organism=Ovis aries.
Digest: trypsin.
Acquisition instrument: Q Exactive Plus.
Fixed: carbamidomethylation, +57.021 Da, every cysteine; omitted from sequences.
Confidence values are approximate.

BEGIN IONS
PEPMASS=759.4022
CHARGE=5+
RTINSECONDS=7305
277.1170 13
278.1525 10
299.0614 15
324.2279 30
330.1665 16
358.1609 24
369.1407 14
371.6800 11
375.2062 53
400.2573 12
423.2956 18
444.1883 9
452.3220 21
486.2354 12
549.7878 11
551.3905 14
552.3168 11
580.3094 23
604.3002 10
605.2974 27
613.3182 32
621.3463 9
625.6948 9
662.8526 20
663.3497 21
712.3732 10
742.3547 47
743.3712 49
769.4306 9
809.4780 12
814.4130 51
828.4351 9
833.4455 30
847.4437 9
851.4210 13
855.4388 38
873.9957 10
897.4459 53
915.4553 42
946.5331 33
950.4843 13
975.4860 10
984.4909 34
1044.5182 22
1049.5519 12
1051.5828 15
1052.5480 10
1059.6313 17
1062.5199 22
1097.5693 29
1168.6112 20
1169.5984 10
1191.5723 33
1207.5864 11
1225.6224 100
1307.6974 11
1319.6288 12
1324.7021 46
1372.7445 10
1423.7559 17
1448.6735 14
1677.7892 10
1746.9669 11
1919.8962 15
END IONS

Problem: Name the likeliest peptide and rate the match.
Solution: SEILHYATFEQEIDELKPIIVVGALELHTEPMK, high, 99%

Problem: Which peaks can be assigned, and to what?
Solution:
int(FE): 277.1170
y2: 278.1525
int(PII): 324.2279
b3: 330.1665
int(EID): 358.1609
y6(2+): 371.6800
y3: 375.2062
int(PIIV): 423.2956
int(LKPI): 452.3220
y4-18: 486.2354
a5: 552.3168
b5: 580.3094
y11-18(2+): 604.3002
y5: 605.2974
y11(2+): 613.3182
y17(3+): 625.6948
y12(2+): 662.8526
y12(2+) 13C: 663.3497
y13(2+): 712.3732
y6: 742.3547
b6: 743.3712
b7: 814.4130
y7: 855.4388
y16(2+): 873.9957
b8-18: 897.4459
b8: 915.4553
y8: 984.4909
b9-18: 1044.5182
b9: 1062.5199
y9: 1097.5693
y10: 1168.6112
b10: 1191.5723
y11: 1225.6224
b11: 1319.6288
y12: 1324.7021
y13: 1423.7559
b12: 1448.6735
y16: 1746.9669

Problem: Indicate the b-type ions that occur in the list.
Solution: b3, b5, b6, b7, b8, b9, b10, b11 and b12.

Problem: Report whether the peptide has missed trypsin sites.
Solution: The peptide contains none.